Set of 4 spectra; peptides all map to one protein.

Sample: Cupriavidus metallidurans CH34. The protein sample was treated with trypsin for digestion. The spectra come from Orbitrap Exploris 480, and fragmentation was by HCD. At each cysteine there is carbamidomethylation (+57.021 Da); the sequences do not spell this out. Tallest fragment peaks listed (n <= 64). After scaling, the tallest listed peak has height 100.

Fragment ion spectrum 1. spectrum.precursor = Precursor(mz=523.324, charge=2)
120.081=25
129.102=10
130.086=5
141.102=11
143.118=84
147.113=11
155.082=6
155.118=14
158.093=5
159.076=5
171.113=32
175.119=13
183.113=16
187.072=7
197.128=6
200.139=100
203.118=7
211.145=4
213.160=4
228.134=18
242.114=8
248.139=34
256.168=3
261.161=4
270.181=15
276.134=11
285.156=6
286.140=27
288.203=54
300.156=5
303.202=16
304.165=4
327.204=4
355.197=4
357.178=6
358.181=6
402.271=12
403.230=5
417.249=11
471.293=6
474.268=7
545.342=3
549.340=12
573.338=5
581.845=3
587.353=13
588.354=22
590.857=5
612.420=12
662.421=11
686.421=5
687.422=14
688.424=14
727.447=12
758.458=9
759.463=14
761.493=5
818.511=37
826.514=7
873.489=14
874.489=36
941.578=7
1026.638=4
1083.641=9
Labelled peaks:
- 120.081: imm F
- 129.102: y1-H2O
- 130.086: y1-NH3
- 147.113: y1
- 200.139: a2
- 228.134: b2
- 270.181: int IGV
- 285.156: b3
- 303.202: y3
- 304.165: int FVG
- 402.271: y4
- 417.249: int GVLF
- 549.340: y5
- 662.421: y6
- 761.493: y7
- 818.511: y8
Interpretation: NIGVLFVGVK
Confidence: 0.99
Also possible: none
Probably mixed in: GIDAVLADLR (2+, m/z 521.80): b2 171.113, y1 175.119, b3 286.140, y2 288.203, b4 357.178, y3 403.230, y4 474.268, y5 587.353, y6 686.421

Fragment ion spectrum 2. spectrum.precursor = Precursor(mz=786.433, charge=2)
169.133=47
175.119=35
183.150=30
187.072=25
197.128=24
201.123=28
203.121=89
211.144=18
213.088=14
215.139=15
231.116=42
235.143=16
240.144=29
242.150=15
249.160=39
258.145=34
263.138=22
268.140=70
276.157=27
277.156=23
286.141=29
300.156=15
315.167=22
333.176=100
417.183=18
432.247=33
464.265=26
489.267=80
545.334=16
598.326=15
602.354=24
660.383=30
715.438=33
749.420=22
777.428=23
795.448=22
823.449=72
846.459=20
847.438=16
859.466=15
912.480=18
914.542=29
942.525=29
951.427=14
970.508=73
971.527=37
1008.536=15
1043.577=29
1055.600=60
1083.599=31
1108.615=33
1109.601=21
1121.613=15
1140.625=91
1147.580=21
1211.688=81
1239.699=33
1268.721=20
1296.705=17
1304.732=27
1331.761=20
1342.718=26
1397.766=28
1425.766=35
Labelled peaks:
- 169.133: int PV-CO
- 187.072: int GE
- 197.128: int PV
- 235.143: int VY-CO
- 240.144: a2
- 258.145: y2-H2O
- 263.138: int VY
- 268.140: b2
- 276.157: y2
- 286.141: int VGE
- 315.167: y3-H2O
- 333.176: y3
- 432.247: y4
- 464.265: b4
- 489.267: y5
- 602.354: y6
- 660.383: b6
- 749.420: y7
- 777.428: parent-H2O++
- 795.448: a7
- 823.449: b7
- 912.480: y8
- 942.525: a8
- 970.508: b8
- 1055.600: a9
- 1083.599: b9
- 1108.615: y10
- 1140.625: b10
- 1239.699: b11
- 1268.721: a12
- 1296.705: b12
- 1304.732: y12
- 1397.766: a13
- 1425.766: b13
Interpretation: [Gln->pyro-Glu]-QRPVPVYFIGVGEK
Confidence: 0.99
Also possible: none

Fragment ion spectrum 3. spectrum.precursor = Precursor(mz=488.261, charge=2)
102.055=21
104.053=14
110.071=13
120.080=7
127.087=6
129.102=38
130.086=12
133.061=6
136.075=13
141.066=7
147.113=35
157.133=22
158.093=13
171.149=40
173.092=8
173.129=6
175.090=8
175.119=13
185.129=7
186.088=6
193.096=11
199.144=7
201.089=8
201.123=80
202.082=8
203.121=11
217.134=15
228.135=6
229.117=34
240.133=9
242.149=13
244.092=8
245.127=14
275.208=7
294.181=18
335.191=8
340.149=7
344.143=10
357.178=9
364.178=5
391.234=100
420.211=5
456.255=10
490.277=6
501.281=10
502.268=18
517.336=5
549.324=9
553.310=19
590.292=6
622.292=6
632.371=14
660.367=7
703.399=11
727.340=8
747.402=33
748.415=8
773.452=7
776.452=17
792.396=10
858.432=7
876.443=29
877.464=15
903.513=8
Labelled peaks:
- 102.055: imm E
- 120.080: imm F
- 129.102: y1-H2O
- 130.086: y1-NH3
- 147.113: y1
- 201.123: a2
- 217.134: int PF-CO
- 229.117: b2
- 242.149: int LQ
- 245.127: int PF
- 294.181: y2
- 344.143: b3
- 357.178: int DLQ
- 391.234: y3
- 501.281: y4-H2O
- 502.268: y4-NH3
- 632.371: y5
- 747.402: y6
- 858.432: y7-H2O
- 876.443: y7
Interpretation: VEDLQPFK
Confidence: 0.99
Also possible: none

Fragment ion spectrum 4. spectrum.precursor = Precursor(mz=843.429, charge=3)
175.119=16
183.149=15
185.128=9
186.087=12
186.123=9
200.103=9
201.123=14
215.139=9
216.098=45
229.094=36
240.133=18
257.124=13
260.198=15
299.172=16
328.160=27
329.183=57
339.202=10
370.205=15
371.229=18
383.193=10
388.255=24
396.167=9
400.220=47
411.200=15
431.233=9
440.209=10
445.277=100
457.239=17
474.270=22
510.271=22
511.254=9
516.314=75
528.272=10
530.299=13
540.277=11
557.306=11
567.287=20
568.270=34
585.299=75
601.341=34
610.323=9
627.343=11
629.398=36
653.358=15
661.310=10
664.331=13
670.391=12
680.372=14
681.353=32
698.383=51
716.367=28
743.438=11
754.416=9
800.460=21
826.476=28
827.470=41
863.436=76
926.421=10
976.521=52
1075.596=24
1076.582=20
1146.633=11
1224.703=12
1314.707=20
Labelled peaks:
- 175.119: y1
- 229.094: b2
- 240.133: int PAA
- 257.124: int NAA
- 299.172: int VAQ
- 328.160: b3
- 339.202: int PAAV
- 371.229: int TVVA
- 411.200: b4-H2O
- 431.233: y4
- 510.271: b5-H2O
- 511.254: b5-NH3
- 528.272: b5
- 530.299: y5
- 601.341: y6
- 610.323: b6-NH3
- 627.343: b6
- 670.391: a7
- 680.372: b7-H2O
- 681.353: b7-NH3
- 698.383: b7
- 716.367: y7
- 863.436: y8
- 976.521: y9
- 1075.596: y10
- 1146.633: y11
- 1314.707: y13
Interpretation: NNVTVVAQESGDPAAVIFDAVNAAR
Confidence: 0.99
Also possible: none

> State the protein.
Signal recognition particle receptor FtsY (ftsY, Q1LRQ9).

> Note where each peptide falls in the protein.
NIGVLFVGVK (60-69), NNVTVVAQESGDPAAVIFDAVNAAR (194-218), QRPVPVYFIGVGEK (309-322), VEDLQPFK (323-330).

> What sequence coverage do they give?
Of 340 residues, they cover 57 (17%).